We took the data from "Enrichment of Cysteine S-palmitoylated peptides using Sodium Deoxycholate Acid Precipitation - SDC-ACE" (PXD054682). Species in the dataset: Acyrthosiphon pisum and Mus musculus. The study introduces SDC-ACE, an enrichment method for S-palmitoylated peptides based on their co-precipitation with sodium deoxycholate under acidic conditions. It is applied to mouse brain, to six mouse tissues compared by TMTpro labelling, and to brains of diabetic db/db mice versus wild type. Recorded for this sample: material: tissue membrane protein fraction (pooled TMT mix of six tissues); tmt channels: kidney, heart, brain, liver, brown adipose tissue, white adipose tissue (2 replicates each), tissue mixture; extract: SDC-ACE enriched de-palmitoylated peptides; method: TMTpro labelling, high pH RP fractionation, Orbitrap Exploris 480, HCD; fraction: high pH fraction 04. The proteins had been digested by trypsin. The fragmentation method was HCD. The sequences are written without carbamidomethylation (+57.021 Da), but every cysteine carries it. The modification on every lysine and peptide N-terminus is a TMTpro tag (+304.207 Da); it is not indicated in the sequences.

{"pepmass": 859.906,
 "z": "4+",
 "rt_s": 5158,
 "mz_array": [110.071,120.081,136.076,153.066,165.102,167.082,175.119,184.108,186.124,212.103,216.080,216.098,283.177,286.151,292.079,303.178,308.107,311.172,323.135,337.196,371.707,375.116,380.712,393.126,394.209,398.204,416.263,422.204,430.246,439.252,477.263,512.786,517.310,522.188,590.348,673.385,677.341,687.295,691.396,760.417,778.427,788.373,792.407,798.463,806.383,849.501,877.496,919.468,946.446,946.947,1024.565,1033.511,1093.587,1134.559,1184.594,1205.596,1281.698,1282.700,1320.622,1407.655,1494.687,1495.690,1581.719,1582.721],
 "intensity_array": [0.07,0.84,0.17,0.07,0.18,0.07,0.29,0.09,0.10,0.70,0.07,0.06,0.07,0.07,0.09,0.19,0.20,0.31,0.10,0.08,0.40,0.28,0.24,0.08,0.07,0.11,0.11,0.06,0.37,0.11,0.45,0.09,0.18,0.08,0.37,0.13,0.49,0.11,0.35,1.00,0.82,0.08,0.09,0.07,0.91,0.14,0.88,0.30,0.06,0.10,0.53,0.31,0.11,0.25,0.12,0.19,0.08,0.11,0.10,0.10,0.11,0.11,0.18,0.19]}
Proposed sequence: GDITSVFCMTEPNVSSSDATNIECTIQR
Confidence: high, 99%
Modified residues: only the fixed ones
Bonds covered: 22 of 27
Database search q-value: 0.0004
From protein: Acyl-CoA dehydrogenase family member 11 (Acad11, Q80XL6)
Organism: Mus musculus
Observed mass: 3435.595 Da
Residues whose order the peaks leave open: G1-D2, M9-E11, P12-V14
Peaks accounted for:
175.119  y1
303.178  y2
416.263  y3
517.310  y4
677.341  y5
806.383  y6
919.468  y7
1033.511  y8
1134.559  y9
1205.596  y10
1320.622  y11
1407.655  y12
1494.687  y13
1581.719  y14
946.446  y17 2+
477.263  b2
590.348  b3
691.396  b4
778.427  b5
877.496  b6
1024.565  b7
1184.594  b8
286.151  y2-NH3
788.373  y6-H2O
673.385  b4-H2O
760.417  b5-H2O
849.501  a6
184.108  internal-PN-CO
212.103  internal-PN
216.098  internal-TN
292.079  internal-CM
308.107  internal-FC
311.172  internal-PNV
375.116  internal-CMT-H2O
393.126  internal-CMT
398.204  internal-PNVS
120.081  imm F
946.947  y17 2+ iso1
1495.690  y13 iso1
1582.721  y14 iso1